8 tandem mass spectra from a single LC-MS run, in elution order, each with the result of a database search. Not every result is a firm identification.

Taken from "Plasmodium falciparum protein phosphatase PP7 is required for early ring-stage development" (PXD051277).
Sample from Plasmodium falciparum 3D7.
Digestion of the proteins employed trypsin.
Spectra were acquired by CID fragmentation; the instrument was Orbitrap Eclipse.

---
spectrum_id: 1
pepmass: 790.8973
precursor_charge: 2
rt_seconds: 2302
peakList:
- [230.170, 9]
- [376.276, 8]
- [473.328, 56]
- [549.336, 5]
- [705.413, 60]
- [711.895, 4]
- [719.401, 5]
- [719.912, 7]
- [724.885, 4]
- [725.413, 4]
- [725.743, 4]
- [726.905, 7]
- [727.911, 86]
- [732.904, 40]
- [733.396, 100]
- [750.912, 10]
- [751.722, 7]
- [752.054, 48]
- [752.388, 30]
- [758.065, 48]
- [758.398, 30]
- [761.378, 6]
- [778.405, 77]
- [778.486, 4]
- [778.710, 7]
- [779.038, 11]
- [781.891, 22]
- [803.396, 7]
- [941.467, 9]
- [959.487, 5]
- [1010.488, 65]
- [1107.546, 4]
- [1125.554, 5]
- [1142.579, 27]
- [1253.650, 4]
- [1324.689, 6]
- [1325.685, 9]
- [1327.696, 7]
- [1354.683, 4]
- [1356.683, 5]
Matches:
- (tmt)-YRNDYS(ph)PK(tmt) | 0.99
Protein's organism: Plasmodium falciparum
Precursor neutral mass: 1579.780 Da
Order not fixed by the main ion series: Y1-R2, N3-D4
Annotated peaks:
230.17 → intact tag
376.28 → y1
473.33 → y2
549.34 → b2
705.41 → y4-H3PO4
761.38 → b4-NH3
778.41 → b4
781.89 → p-H2O^2+
803.40 → y4
941.47 → b5
1010.49 → b6-H3PO4
1107.55 → b7-H3PO4

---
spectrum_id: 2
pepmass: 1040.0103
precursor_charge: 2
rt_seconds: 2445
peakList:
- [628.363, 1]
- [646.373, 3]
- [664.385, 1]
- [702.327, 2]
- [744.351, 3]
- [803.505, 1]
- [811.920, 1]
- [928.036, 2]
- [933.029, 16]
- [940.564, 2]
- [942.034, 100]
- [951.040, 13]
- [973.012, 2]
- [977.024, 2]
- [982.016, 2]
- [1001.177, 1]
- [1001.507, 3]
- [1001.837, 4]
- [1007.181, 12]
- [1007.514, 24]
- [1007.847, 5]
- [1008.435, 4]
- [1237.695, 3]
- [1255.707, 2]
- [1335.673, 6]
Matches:
- (tmt)-ESK(tmt)HS(ph)LDSS(ph)NK(tmt) | 0.50
- (tmt)-ESK(tmt)HS(ph)LDS(ph)SNK(tmt) | 0.40
Localization is not certain.
Protein's organism: Plasmodium falciparum
Precursor neutral mass: 2078.006 Da
Annotated peaks (best match):
646.37 → y4-H3PO4
744.35 → y4
803.51 → b3
811.92 → y10-H3PO4^2+
940.56 → b4
1237.70 → b7-H3PO4
1335.67 → b7

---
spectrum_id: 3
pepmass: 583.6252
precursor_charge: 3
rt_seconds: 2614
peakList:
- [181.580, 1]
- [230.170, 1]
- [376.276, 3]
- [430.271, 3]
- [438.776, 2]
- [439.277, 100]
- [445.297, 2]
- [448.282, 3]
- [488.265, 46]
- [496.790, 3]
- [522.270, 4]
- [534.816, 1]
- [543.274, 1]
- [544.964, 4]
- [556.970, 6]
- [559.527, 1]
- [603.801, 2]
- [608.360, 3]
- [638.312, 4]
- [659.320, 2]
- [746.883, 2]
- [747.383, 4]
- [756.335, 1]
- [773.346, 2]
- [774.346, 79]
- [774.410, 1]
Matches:
- (tmt)-ENGEDIRYS(ph)K(tmt) | 0.99
Protein's organism: Plasmodium falciparum
Precursor neutral mass: 1747.854 Da
Order not fixed by the main ion series: E1-E4, I6-R7
Annotated peaks:
230.17 → intact tag
376.28 → y1
439.28 → y5-H3PO4^2+
445.30 → y2-H3PO4
488.27 → y5^2+
496.79 → y6-H3PO4^2+
522.27 → b7^2+
543.27 → y2
603.80 → b8^2+
608.36 → y3-H3PO4
638.31 → b9-H3PO4^2+
659.32 → b4
756.34 → b5-H2O
774.35 → b5

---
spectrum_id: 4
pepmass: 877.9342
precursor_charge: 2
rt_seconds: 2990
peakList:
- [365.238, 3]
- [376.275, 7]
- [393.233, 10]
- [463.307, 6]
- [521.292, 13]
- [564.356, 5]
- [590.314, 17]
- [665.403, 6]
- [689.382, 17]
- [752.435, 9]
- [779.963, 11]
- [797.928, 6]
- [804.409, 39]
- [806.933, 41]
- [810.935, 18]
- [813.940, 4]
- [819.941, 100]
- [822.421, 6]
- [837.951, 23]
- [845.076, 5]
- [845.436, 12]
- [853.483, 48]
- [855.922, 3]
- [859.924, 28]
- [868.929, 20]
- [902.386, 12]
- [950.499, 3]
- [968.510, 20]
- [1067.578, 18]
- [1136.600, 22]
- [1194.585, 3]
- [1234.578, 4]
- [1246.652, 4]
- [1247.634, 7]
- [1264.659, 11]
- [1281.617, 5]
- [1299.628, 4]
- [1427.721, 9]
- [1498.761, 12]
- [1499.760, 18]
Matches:
- (tmt)-YQS(ph)VDTSTTSK(tmt) | 0.99
Protein's organism: Plasmodium falciparum
Precursor neutral mass: 1753.854 Da
Order not fixed by the main ion series: none
Annotated peaks:
365.24 → a1
376.28 → y1
393.23 → b1
463.31 → y2
521.29 → b2
564.36 → y3
590.31 → b3-H3PO4
665.40 → y4
689.38 → b4-H3PO4
752.44 → y5
804.41 → b5-H3PO4
853.48 → y6
868.93 → p-H2O^2+
902.39 → b5
950.50 → y7-H2O
968.51 → y7
1067.58 → y8
1136.60 → y9-H3PO4
1194.59 → b9-H3PO4
1234.58 → y9
1264.66 → y10-H3PO4
1281.62 → b10-H3PO4

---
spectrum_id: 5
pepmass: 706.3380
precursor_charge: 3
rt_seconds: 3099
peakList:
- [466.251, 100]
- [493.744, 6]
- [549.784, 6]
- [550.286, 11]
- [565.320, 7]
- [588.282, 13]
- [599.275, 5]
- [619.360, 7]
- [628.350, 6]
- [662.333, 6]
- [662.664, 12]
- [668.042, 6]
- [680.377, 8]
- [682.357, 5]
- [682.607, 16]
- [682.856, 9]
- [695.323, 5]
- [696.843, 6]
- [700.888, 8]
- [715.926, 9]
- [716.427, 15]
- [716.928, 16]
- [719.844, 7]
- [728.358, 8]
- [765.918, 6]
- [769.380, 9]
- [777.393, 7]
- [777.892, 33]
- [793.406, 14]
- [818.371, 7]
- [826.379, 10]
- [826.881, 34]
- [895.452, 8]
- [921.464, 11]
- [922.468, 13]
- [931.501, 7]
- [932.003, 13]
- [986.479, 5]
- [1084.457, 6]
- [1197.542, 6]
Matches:
- (tmt)-TLS(ph)DENNLQNNVPHGR | 0.65
- (tmt)-T(ph)LSDENNLQNNVPHGR | 0.25
Localization is not certain.
Protein's organism: Plasmodium falciparum
Precursor neutral mass: 2115.992 Da
Annotated peaks (best match):
466.25 → y4
565.32 → y5
628.35 → b4-H3PO4
662.33 → y6-NH3
793.41 → y7
921.46 → y8

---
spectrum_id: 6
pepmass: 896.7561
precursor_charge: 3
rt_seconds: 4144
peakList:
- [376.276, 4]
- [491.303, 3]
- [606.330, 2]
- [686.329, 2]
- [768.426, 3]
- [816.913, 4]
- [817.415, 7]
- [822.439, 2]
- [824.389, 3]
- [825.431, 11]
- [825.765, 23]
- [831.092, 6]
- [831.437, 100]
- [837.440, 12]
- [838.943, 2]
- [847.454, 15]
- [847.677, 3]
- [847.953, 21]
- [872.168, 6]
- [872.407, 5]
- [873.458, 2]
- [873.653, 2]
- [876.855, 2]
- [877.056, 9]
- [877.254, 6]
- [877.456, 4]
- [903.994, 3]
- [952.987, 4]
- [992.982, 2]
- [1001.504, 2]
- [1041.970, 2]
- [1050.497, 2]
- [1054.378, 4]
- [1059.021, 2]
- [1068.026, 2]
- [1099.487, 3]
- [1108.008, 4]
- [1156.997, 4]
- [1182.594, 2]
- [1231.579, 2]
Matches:
- (tmt)-NAS(ph)SDFK(tmt)RELNS(ph)DDDK(tmt) | 0.45
- (tmt)-NASS(ph)DFK(tmt)RELNS(ph)DDDK(tmt) | 0.45
Localization is not certain.
Protein's organism: Plasmodium falciparum
Precursor neutral mass: 2687.246 Da
Annotated peaks (best match):
376.28 → y1
491.30 → y2
606.33 → y3
686.33 → b5-H3PO4
903.99 → y11-H3PO4^2+
952.99 → y11^2+
992.98 → b13-H3PO4^2+
1041.97 → b13^2+
1050.50 → b14-H3PO4^2+
1099.49 → b14^2+
1108.01 → b15-H3PO4^2+
1157.00 → b15^2+

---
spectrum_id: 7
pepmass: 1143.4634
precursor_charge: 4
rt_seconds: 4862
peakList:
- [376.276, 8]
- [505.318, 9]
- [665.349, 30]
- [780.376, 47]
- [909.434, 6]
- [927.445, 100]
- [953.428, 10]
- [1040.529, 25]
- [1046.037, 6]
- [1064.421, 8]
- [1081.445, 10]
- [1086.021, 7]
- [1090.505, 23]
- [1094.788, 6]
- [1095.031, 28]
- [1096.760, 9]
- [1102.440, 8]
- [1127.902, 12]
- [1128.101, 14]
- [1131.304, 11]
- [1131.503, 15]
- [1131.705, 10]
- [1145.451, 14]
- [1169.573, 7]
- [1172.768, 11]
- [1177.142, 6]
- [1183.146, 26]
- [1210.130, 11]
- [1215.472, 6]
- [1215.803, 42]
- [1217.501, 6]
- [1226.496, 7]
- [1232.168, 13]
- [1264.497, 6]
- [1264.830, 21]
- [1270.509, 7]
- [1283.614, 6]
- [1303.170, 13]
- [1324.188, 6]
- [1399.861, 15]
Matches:
- (tmt)-NNNHEDNNYNC(cam)YQNHLC(cam)GNES(ph)EEENEIFDC(cam)EK(tmt) | 0.90
Protein's organism: Plasmodium falciparum
Precursor neutral mass: 4569.824 Da
Order not fixed by the main ion series: N1-D6, N7-C17, G18-E24
Annotated peaks:
376.28 → y1
505.32 → y2
665.35 → y3
780.38 → y4
909.43 → y5-H2O
927.45 → y5
953.43 → b6
1040.53 → y6
1169.57 → y7
1215.47 → b27^3+
1217.50 → b17^2+
1264.50 → b28^3+
1264.83 → b28^3+ isotope
1283.61 → y8

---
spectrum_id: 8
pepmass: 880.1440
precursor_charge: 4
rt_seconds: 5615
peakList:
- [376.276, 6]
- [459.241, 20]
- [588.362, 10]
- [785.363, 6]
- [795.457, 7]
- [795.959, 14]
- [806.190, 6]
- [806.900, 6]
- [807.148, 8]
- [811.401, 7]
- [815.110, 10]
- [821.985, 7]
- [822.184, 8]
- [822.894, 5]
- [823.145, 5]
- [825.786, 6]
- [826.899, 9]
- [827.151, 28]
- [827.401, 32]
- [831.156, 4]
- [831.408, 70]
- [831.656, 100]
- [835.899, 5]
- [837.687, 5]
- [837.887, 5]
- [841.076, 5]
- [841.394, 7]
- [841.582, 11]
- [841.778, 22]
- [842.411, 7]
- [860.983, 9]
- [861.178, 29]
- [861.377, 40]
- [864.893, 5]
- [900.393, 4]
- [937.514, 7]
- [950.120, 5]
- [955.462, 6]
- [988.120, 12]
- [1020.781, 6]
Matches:
- (tmt)-NDPNDDS(ph)HNNDVS(ph)DWIDK(tmt)NDVNK(tmt) | 0.90
Protein's organism: Plasmodium falciparum
Precursor neutral mass: 3516.547 Da
Order not fixed by the main ion series: N1-D2, P3-D5, S7-D14, W15-D17, K18-N22
Annotated peaks:
376.28 → y1
459.24 → b2
588.36 → y6^2+
785.36 → b5
795.46 → y9^2+
900.39 → b6